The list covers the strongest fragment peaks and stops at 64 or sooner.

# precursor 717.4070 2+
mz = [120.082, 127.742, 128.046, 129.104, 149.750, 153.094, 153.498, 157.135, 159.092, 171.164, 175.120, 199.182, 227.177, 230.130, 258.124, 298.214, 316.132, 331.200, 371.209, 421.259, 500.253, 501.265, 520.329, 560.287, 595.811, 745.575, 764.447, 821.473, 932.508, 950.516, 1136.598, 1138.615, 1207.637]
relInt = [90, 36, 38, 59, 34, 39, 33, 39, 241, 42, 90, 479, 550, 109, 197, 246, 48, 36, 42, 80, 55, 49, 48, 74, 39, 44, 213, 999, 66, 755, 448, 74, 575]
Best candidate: ILAWEGPFVFVR
Est. probability: 99%
PTMs: none | Formula: C72H104N16O15 | Precursor error: +8.9 ppm | Intensity explained: 91% | Backbone bonds with an ion: 8 of 11 | Source protein: SH3 domain-containing protein (C3Y92_14140, A0A4P6I357) | Position in protein: 110-121 | Precursor neutral mass: 1432.799 Da | Residues the ladder does not order: P7-F8, F10-V11
Peak annotations: 120.082 [immonium F] | 159.092 [immonium W] | 175.120 [y1] | 199.182 [a2] | 227.177 [b2] | 230.130 [internal AW-CO] | 258.124 [internal AW] | 298.214 [b3] | 316.132 [internal WE] | 371.209 [internal LAW] | 421.259 [y3] | 500.253 [internal LAWE] | 520.329 [y4] | 560.287 [y9-NH3^2] | 595.811 [y10-NH3^2] | 764.447 [y6] | 821.473 [y7] | 932.508 [y8-H2O] | 950.516 [y8] | 1136.598 [y9] | 1207.637 [y10]

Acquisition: The sample: material: cells; genotype: wild type; treatment: electron donor: methanol; dose: 20 mM; medium: sulfate basal medium with cobalt and vitamin B12; time: mid-exponential phase. Digestion enzyme: trypsin. Spectra were recorded on Orbitrap Exploris 480 using HCD fragmentation.